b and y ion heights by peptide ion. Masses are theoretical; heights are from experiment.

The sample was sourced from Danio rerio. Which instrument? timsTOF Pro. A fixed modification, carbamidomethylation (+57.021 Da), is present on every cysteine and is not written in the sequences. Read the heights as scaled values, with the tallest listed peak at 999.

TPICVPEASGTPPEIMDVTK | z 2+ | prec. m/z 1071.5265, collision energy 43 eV
312.1918 ... 701 <b3>
347.2289 ... 328 <y3>
462.2558 ... 656 <y4>
472.2224 ... 999 <b4>
571.2908 ... 999 <b5>
593.2963 ... 537 <y5>
668.3436 ... 209 <b6>
706.3804 ... 403 <y6>
797.3862 ... 164 <b7>
868.4233 ... 790 <b8>
932.4758 ... 149 <y8>
955.4553 ... 358 <b9>
1029.5286 ... 283 <y9>
1113.5245 ... 149 <b11>
1130.5762 ... 313 <y10>
1187.5977 ... 701 <y11>
1274.6296 ... 179 <y12>
1345.6667 ... 581 <y13>
1571.7622 ... 611 <y15>

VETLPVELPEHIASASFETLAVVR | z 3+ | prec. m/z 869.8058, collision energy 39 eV
229.1183 ... 16 <b2>
274.1874 ... 28 <y2>
330.1660 ... 191 <b3>
373.2558 ... 19 <y3>
443.2500 ... 132 <b4>
444.2929 ... 52 <y4>
511.2875 ... 47 <y9²⁺>
540.3028 ... 28 <b5>
546.8060 ... 32 <y10²⁺>
557.3770 ... 22 <y5>
590.3220 ... 23 <y11²⁺>
622.8297 ... 20 <b11²⁺>
639.3712 ... 49 <b6>
658.4246 ... 93 <y6>
679.3718 ... 29 <b12²⁺>
682.3826 ... 32 <y13²⁺>
714.8903 ... 44 <b13²⁺>
750.9121 ... 69 <y14²⁺>
758.4063 ... 29 <b14²⁺>
768.4138 ... 22 <b7>
787.4672 ... 122 <y7>
793.9249 ... 15 <b15²⁺>
815.4334 ... 31 <y15²⁺>
837.4409 ... 28 <b16²⁺>
863.9598 ... 207 <y16²⁺>
881.4979 ... 28 <b8>
920.5018 ... 213 <y17²⁺>
934.5356 ... 65 <y8>
975.4964 ... 20 <b18²⁺>
985.0231 ... 131 <y18²⁺>
1021.5677 ... 53 <y9>
1034.5573 ... 78 <y19²⁺>
1082.5623 ... 17 <b20²⁺>
1083.0837 ... 999 <y20²⁺>
1092.6047 ... 8 <y10>
1118.0808 ... 23 <b21²⁺>
1139.6257 ... 75 <y21²⁺>
1179.6368 ... 43 <y11>
1190.1495 ... 95 <y22²⁺>
1250.6740 ... 45 <y12>
1254.6709 ... 28 <y23²⁺>
1363.7579 ... 23 <y13>
1500.8169 ... 7 <y14>

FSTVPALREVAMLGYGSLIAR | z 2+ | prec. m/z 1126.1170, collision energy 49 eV
336.1554 ... 302 <b3>
359.2401 ... 323 <y3>
472.3242 ... 114 <y4>
616.3777 ... 468 <y6>
779.4410 ... 489 <y7>
836.4625 ... 999 <y8>
1001.5414 ... 208 <b9>
1080.5870 ... 270 <y10>
1151.6241 ... 94 <y11>